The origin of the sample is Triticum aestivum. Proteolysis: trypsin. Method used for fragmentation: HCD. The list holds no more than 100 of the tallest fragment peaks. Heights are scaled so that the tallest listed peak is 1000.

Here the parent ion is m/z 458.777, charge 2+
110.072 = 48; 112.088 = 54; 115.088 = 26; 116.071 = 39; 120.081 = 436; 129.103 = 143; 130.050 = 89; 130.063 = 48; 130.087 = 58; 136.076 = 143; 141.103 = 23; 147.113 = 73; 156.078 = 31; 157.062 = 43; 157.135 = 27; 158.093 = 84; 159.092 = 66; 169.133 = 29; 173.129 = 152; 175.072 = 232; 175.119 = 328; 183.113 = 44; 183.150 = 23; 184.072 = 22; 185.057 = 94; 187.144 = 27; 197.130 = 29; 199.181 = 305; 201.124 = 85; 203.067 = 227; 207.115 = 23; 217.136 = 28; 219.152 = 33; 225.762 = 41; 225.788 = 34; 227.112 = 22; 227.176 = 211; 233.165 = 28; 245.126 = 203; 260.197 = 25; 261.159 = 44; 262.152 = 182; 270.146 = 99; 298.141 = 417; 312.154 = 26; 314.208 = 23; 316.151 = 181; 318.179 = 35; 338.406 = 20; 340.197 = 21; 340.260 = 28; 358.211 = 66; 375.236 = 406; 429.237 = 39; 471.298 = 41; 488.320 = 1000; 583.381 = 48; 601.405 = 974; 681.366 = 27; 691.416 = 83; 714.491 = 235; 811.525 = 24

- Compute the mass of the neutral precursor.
  First m/z − 1.00728, then × 2: 915.539 Da.

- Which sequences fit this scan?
  DSLLLLSR (prob. 99%)

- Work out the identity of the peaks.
  imm. R-NH3 = 112.088 | y1-NH3 = 158.093 | int. SL-CO = 173.129 | a2 = 175.072 | y1 = 175.119 | int. SL-H2O = 183.113 | b2-H2O = 185.057 | int. LL-CO = 199.181 | int. SL = 201.124 | b2 = 203.067 | int. LL = 227.176 | y2-NH3 = 245.126 | y2 = 262.152 | b3-H2O = 298.141 | int. SLL = 314.208 | b3 = 316.151 | int. LLL = 340.260 | y3-NH3 = 358.211 | y3 = 375.236 | b4 = 429.237 | y4-NH3 = 471.298 | y4 = 488.320 | y5 = 601.405 | y6 = 714.491

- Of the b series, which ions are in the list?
  b2, b3 and b4.